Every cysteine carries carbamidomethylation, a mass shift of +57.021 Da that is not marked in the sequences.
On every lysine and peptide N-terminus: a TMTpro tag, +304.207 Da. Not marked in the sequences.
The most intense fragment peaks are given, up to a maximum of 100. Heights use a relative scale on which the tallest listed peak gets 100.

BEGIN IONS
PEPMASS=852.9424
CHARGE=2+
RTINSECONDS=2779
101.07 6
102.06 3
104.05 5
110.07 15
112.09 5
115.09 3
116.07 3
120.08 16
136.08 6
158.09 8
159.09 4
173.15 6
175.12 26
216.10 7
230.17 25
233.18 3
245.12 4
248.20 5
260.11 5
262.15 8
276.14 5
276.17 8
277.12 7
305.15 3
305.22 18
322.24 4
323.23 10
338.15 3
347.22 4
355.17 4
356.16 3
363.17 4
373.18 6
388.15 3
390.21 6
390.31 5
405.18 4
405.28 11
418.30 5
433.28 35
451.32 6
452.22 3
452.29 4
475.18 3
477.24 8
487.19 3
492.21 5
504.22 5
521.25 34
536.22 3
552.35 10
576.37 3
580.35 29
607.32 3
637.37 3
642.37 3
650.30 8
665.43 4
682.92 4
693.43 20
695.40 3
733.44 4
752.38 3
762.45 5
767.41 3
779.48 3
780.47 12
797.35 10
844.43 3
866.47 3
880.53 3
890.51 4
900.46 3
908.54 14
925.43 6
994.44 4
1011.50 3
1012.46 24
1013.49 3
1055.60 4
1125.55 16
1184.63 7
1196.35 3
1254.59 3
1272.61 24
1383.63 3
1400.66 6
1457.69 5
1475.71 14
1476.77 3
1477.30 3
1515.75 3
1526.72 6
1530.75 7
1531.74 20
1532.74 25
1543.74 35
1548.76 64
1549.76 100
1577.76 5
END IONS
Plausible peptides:
#1 QFLSQFEMQSR - 99%
Molecular formula: C69[13C]7H118N18[15N]2O22S | Monoisotopic mass: 1703.8626 Da | Mass error: +4.5 ppm | Matched intensity: 43% | Bonds covered: 9 of 10 | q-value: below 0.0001 | Organism: Mus musculus | Residues the ladder does not order: Q5-F6
Fragment ions: 175.12 y1 +R | 262.15 y2 +S | 390.21 y3 +Q | 521.25 y4 +M | 650.30 y5 +E | 925.43 y7 +QF | 1012.46 y8 +S | 1125.55 y9 +L | 1272.61 y10 +F | 433.28 b1 +Q | 580.35 b2 +F | 693.43 b3 +L | 780.47 b4 +S | 1055.60 b6 +QF | 1184.63 b7 +E | 1530.75 b10 +MQS | 158.09 y1-NH3 | 245.12 y2-NH3 | 373.18 y3-NH3 | 504.22 y4-NH3 | 994.44 y8-H2O | 1254.59 y10-H2O | 762.45 b4-H2O | 890.51 b5-H2O | 405.28 a1 | 552.35 a2 | 665.43 a3 | 844.43 prec-NH3^2 | 363.17 internal-SQF | 405.18 internal-QFE | 492.21 internal-SQFE | 536.22 internal-QFEM | 101.07 imm. Q | 102.06 imm. E | 104.05 imm. M | 112.09 imm. R-NH3 | 120.08 imm. F | 305.22 cleaved tag

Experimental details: Material from Mus musculus was analysed. The peptides result from digestion with trypsin. Tandem mass spectra were obtained on Orbitrap Fusion Lumos.